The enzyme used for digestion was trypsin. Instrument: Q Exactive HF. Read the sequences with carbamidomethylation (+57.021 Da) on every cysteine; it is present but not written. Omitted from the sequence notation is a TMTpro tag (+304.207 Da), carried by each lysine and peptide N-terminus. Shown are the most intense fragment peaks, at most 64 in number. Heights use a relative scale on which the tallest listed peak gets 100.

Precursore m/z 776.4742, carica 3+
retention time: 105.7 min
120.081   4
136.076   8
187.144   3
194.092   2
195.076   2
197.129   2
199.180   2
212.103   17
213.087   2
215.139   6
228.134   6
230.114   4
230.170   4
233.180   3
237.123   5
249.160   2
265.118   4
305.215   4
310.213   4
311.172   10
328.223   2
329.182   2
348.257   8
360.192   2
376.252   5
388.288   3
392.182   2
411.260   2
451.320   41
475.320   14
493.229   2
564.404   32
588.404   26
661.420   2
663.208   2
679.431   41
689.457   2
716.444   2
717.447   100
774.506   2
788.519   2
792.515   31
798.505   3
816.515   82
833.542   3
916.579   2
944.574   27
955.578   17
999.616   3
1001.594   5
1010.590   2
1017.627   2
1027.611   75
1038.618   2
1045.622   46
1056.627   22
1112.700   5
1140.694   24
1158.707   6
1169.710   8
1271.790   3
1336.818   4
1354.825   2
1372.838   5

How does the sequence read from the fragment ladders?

The neutral mass calculated from the precursor m/z 776.4742 and charge 3+ is 2326.401 Da.

y series from the C-terminal end, starting value H2O + H+ (19.018):
y1 451.320: +432.302 = K(+304.21)
y2 564.404: +113.084 = L/I
y3 679.431: +115.027 = D
y4 792.515: +113.084 = L/I
y5 955.578: +163.063 = Y
y6 1056.627: +101.049 = T
y7 1169.710: +113.083 = L/I
Last y ion to whole peptide (MH+): 1157.70 = a stretch that the mass alone does not identify

b series, N-terminal end first, starting from the mass of a proton (1.007):
b1 376.252: +375.245 = A with the terminal +304.21
b2 475.320: +99.068 = V
b3 588.404: +113.084 = L/I
b4 717.447: +129.043 = E
b5 816.515: +99.068 = V
b6 944.574: +128.059 = Q
b7 1045.622: +101.048 = T
b8 1158.707: +113.085 = L/I
b9 1271.790: +113.083 = L/I
b10 1372.838: +101.048 = T

It matches AVIEVQTLITYLDLK, which is 2326.401 Da by calculation. The ladders do not distinguish L from I.

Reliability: 0.99
Peak labels: imm. Y (136.076), int(TL-CO) (187.144), int(TL-H2O) (197.129), int(QT-H2O) (212.103), int(TL) (215.139), int(VQ) (228.134), int(QT) (230.114), int(TY-CO) (237.123), int(TY) (265.118), cleaved tag (305.215), int(TLI-H2O) (310.213), int(VQT-H2O) (311.172), int(TLI) (328.223), int(VQT) (329.182), a1 (348.257), b1 (376.252), int(YLD) (392.182), y1 (451.320), b2 (475.320), int(TYLD) (493.229), y2 (564.404), b3 (588.404), y3-H2O (661.420), y3 (679.431), a4 (689.457), b4 (717.447), y4-H2O (774.506), a5 (788.519), y4 (792.515), b5-H2O (798.505), b5 (816.515), a6 (916.579), b6 (944.574), y5 (955.578), a7 (1017.627), b7-H2O (1027.611), y6-H2O (1038.618), b7 (1045.622), y6 (1056.627), b8-H2O (1140.694), b8 (1158.707), y7 (1169.710), b9 (1271.790), b10-H2O (1354.825), b10 (1372.838)